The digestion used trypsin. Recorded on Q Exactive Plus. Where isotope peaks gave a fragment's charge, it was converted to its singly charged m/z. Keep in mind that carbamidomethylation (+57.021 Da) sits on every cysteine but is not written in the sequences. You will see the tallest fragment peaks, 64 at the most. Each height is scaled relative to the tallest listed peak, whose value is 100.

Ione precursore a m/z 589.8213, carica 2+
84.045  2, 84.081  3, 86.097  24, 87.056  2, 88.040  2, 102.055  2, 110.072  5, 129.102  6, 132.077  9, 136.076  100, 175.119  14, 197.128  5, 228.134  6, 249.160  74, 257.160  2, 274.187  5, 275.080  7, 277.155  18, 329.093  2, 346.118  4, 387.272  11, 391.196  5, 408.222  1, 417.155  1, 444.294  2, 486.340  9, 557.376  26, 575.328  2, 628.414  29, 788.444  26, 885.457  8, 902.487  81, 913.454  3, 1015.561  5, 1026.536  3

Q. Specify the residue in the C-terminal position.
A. Arginine [R].

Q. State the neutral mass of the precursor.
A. From (m/z − 1.00728) × 2 we get 1177.628 Da.

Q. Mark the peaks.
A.
- y1 +R, 175.119
- y2 +V, 274.187
- y3 +I, 387.272
- y4 +V, 486.340
- y5 +A, 557.376
- y6 +A, 628.414
- y7 +C, 788.444
- y8 +N, 902.487
- b2 +YL, 277.155
- b3 +N, 391.196
- y2-NH3, 257.160
- y8-NH3, 885.457
- a2, 249.160
- internal LN, 228.134
- internal NC, 275.080
- internal NCA, 346.118
- internal NCAA, 417.155
- imm. L/I, 86.097
- imm. N, 87.056
- imm. Y, 136.076

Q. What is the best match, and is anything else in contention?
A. YLNCAAVIVR [99%]

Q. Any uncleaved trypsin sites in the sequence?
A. Zero missed sites.

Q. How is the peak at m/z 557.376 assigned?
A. Peak at m/z 557.376, assigned y5: the last 5 residues (AVIVR), charge 1+.

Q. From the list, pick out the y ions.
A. y1, y2, y3, y4, y5, y6, y7 and y8.